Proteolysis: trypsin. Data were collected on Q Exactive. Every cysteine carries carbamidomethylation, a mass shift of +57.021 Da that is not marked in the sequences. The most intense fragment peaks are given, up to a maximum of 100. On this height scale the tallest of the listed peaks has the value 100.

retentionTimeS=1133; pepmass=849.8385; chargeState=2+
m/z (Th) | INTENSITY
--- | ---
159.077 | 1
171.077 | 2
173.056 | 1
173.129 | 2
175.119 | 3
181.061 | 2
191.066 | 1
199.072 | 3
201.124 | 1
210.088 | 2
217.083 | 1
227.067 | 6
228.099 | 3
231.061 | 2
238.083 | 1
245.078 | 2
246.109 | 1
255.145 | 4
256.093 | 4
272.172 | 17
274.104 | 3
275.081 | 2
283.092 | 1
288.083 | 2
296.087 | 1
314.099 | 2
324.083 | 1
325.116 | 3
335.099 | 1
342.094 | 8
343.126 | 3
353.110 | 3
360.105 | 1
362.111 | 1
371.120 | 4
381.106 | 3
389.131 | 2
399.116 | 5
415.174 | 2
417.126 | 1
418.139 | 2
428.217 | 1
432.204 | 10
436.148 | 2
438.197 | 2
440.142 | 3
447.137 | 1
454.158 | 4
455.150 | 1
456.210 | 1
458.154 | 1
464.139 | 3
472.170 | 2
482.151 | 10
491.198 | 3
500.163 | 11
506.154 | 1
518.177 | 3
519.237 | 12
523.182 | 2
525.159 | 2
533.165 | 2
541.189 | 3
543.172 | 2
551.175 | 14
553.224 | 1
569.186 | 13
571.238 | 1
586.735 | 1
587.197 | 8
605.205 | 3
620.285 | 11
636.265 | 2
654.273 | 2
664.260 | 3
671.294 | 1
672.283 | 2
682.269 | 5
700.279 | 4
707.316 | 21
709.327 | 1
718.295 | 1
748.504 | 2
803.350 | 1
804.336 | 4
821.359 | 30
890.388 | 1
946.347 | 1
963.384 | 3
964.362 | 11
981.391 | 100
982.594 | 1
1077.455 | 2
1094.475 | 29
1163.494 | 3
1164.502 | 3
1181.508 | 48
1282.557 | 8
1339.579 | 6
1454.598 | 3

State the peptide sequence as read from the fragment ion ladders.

The neutral mass of the precursor (m/z 849.8385, 2+) is 1697.662 Da.

y fragments, read from the C-terminus, starting with one water and one proton (19.018):
y1 175.119: +156.101 = R
y2 272.172: +97.053 = P
y3 432.204: +160.032 = C(+57.02)
y4 519.237: +87.033 = S
y5 620.285: +101.048 = T
y6 707.316: +87.031 = S
y7 821.359: +114.043 = N
y8 981.391: +160.032 = C(+57.02)
y9 1094.475: +113.084 = L/I
y10 1181.508: +87.033 = S
y11 1282.557: +101.049 = T
y12 1339.579: +57.022 = G
y13 1454.598: +115.019 = D
Last y -> MH+ (whole peptide): 244.07 = tentatively D + E, or M(+15.99) + P, order unknown

Beginning at a proton (1.007), read the b ions from the N-terminus:
b2 245.078: +244.071 = tentatively D + E, or M(+15.99) + P, order unknown
b3 360.105: +115.027 = D
b4 417.126: +57.021 = G
b5 518.177: +101.051 = T
b6 605.205: +87.028 = S
b7 718.295: +113.090 = L/I

Combined: [gap 244.071]DGTSLCNSTSCPR. These steps give only the mass of each gap. L stands for leucine or isoleucine, which have the same mass.

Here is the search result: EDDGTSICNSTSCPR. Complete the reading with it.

244.071 = ED (calculated 244.070)
The whole peptide comes to 1697.662 Da, against 1697.662 measured.

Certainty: 99%
Peaks accounted for: 159.08 -> int. GT, 173.06 -> int. DG, 173.13 -> int. SI-CO, 175.12 -> y1, 201.12 -> int. SI, 217.08 -> a2, 227.07 -> b2-H2O, 228.10 -> int. GTS-H2O, 231.06 -> int. DD, 245.08 -> b2, 246.11 -> int. GTS, 255.15 -> y2-NH3, 256.09 -> int. DGT-H2O, 272.17 -> y2, 274.10 -> int. DGT, 275.08 -> int. CN, 288.08 -> int. DDG, 342.09 -> b3-H2O, 360.11 -> b3, 362.11 -> int. CNS, 389.13 -> a4, 399.12 -> b4-H2O, 415.17 -> y3-NH3, 417.13 -> b4, 432.20 -> y3, 436.15 -> int. STSC, 491.20 -> y8++, 500.16 -> b5-H2O, 518.18 -> b5, 519.24 -> y4, 587.20 -> b6-H2O, 605.21 -> b6, 620.29 -> y5, 700.28 -> b7-H2O, 707.32 -> y6, 718.30 -> b7, 803.35 -> y7-H2O, 804.34 -> y7-NH3, 821.36 -> y7, 963.38 -> y8-H2O, 964.36 -> y8-NH3, 981.39 -> y8, 1077.46 -> y9-NH3, 1094.48 -> y9, 1163.49 -> y10-H2O, 1164.50 -> y10-H2O M+1, 1181.51 -> y10, 1282.56 -> y11, 1339.58 -> y12, 1454.60 -> y13